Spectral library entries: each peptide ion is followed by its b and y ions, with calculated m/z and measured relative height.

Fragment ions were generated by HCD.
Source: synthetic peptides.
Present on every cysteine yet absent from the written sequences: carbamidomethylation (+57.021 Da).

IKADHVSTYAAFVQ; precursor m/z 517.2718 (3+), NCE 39
1304.663[11] b12
1157.595[102] b11
1086.558[63] b10
1015.521[35] b9
852.457[40] b8
799.398[4] y7
751.410[20] b7
664.378[71] b6
579.301[34] b11++
565.309[60] b5
543.783[93] b10++
535.287[16] y5
508.264[73] b9++
428.250[13] b4
426.732[27] b8++
376.208[10] b7++
332.692[7] b6++
313.223[4] b3
283.158[4] b5++
246.145[149] y2
242.186[17] b2
147.076[999] y1

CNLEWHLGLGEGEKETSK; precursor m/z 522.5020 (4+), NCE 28
1134.564[67] y11
964.458[168] y9
907.437[72] y8
850.418[248] y15++
840.346[63] b6
785.897[283] y14++
778.394[223] y7
721.373[61] y6
692.857[423] y13++
655.303[34] b11++
642.990[248] y17+++
624.328[894] y12++
604.976[965] y16+++
592.330[172] y5
567.786[774] y11++
567.281[364] y15+++
562.271[168] b9++
539.275[160] y10++
524.267[999] y14+++
517.208[76] b4
505.729[35] b8++
482.733[348] y9++
477.219[33] b7++
464.235[179] y4
462.240[370] y13+++
454.222[27] y8++
420.677[248] b6++
416.554[31] y12+++
389.701[464] y7++
388.165[198] b3
335.193[134] y3
296.669[86] y5++
275.081[481] b2
234.145[82] y2
147.113[278] y1

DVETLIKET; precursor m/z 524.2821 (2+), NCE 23
928.499[282] b8
833.461[999] y7
799.456[36] b7
704.419[622] y6
671.361[264] b6
603.371[276] y5
558.277[262] b5
490.287[555] y4
466.769[27] y8++
464.753[85] b8++
445.193[241] b4
417.234[197] y7++
400.232[27] b7++
377.203[562] y3
344.145[307] b3
302.189[15] y5++
249.108[132] y2
215.103[812] b2
120.066[279] y1

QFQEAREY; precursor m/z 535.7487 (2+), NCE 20
795.363[758] y6
667.305[975] y5
538.262[999] y4
467.225[559] y3
445.212[157] b7++
398.185[353] y6++
311.124[102] y2
276.134[398] b2
182.081[233] y1

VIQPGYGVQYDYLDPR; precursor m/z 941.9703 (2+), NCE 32
1542.722[327] y13
1445.670[47] y12
1388.648[32] y11
1225.585[147] y10
1168.563[41] y9
1069.495[137] y8
941.436[97] y7
814.446[9] b8
778.373[72] y6
771.865[163] y13++
663.346[132] y5
658.356[10] b6
500.283[22] y4
387.199[42] y3
341.218[95] b3
272.172[999] y2
213.160[164] b2
175.119[67] y1

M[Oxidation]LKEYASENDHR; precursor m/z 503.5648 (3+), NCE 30
1120.465[29] y9
991.423[24] y8
968.439[38] b8
839.397[79] b7
828.359[157] y7
757.322[604] y6
752.365[216] b6
681.328[346] b5
681.326[346] y11++
670.290[297] y5
624.784[247] y10++
560.736[119] y9++
541.248[627] y4
518.264[188] b4
496.215[42] y8++
427.205[150] y3
420.202[26] b7++
414.683[98] y7++
379.165[318] y6++
376.686[37] b6++
341.167[25] b5++
335.649[40] y5++
312.178[999] y2
271.128[128] y4++
261.127[79] b2
175.119[265] y1
156.593[109] y2++

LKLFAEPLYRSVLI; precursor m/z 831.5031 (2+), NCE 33
1420.820[516] y12
1307.736[634] y11
1160.667[533] y10
1089.630[313] y9
960.588[999] y8
863.535[38] y7
774.961[70] y13++
765.956[47] b13++
750.451[62] y6
709.414[80] b12++
702.419[76] b6
659.880[32] b11++
587.388[35] y5
573.376[48] b5
502.339[65] b4
480.797[19] y8++
355.270[262] b3
245.186[25] y2
242.186[369] b2

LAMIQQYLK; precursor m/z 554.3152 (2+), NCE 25
994.539[342] y8
961.518[36] b8
923.502[999] y7
848.433[46] b7
792.461[591] y6
685.370[18] b6
679.377[648] y5
557.312[28] b5
551.319[147] y4
497.773[74] y8++
462.255[540] y7++
429.253[76] b4
423.260[83] y3
396.734[39] y6++
340.192[12] y5++
316.169[314] b3
260.197[73] y2
185.128[657] b2
147.113[150] y1

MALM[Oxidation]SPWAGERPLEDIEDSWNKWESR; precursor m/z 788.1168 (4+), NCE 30
1344.128[99] y22++
1336.592[57] y10
1300.612[157] y21++
1252.085[96] y20++
1207.549[76] y9
1159.046[140] y19++
1123.527[145] y18++
1092.522[92] y8
1006.807[73] y25+++
1005.490[72] y7
983.128[208] y24+++
952.445[47] y15++
945.433[438] y23+++
896.421[999] y22+++
867.410[908] y21+++
835.059[126] y20+++
833.368[19] b7
819.411[191] y6
782.855[17] y12++
773.033[61] y19+++
749.354[124] y18+++
725.341[128] y11++
705.368[135] y5
687.333[41] y16+++
668.799[79] y10++
604.278[142] y9++
577.273[245] y4
550.236[56] b5
546.765[296] y8++
503.249[71] y7++
463.204[143] b4
410.209[61] y6++
391.194[91] y3
353.188[14] y5++
316.169[442] b3
262.151[360] y2
203.085[715] b2
175.119[77] y1

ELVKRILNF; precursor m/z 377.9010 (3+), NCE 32
790.493[259] y6
626.398[416] b5
243.134[280] b2
166.086[999] y1

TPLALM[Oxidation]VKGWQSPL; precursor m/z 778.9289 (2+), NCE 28
1358.750[24] y12
1328.703[132] b12
1245.666[80] y11
1241.671[96] b11
1174.629[91] y10
1113.613[55] b10
1061.545[79] y9
927.533[17] b9
914.509[64] y8
870.512[32] b8
815.441[73] y7
742.417[91] b7
728.405[46] y13++
713.382[21] b13++
687.346[30] y6
664.855[63] b12++
643.348[79] b6
623.337[13] y11++
621.339[17] b11++
496.313[82] b5
383.229[188] b4
316.187[253] y3
312.192[152] b3
229.155[999] y2
199.108[107] b2
132.102[17] y1